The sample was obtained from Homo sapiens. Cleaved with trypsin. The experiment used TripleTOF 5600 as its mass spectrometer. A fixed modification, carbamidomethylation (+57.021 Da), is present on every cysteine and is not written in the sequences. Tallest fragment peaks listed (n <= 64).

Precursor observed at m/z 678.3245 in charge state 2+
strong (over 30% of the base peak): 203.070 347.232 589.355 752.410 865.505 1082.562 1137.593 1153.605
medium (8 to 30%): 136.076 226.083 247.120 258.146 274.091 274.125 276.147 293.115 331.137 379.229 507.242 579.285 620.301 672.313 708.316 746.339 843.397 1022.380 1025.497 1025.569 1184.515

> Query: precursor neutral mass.
Multiplying (m/z − 1.00728) by 2 gives a neutral mass of 1354.634 Da.

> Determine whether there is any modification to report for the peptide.
No reportable modification.

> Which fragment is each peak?
| m/z | ion |
|---|---|
| 347.232 | y3 +TVK |
| 589.355 | y5 +EL |
| 752.410 | y6 +Y |
| 865.505 | y7 +L |
| 1082.562 | y9 +GC |
| 1153.605 | y10 +A |
| 203.070 | b2 +SD |
| 274.125 | internal-CL |
| 293.115 | internal-YE |
| 136.076 | Y immonium |

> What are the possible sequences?
SDAGCLYELTVK
How sure: confident, 99%
Next best: n/a

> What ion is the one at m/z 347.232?
m/z 347.232 represents y3, namely the last 3 residues (TVK), charge 1+.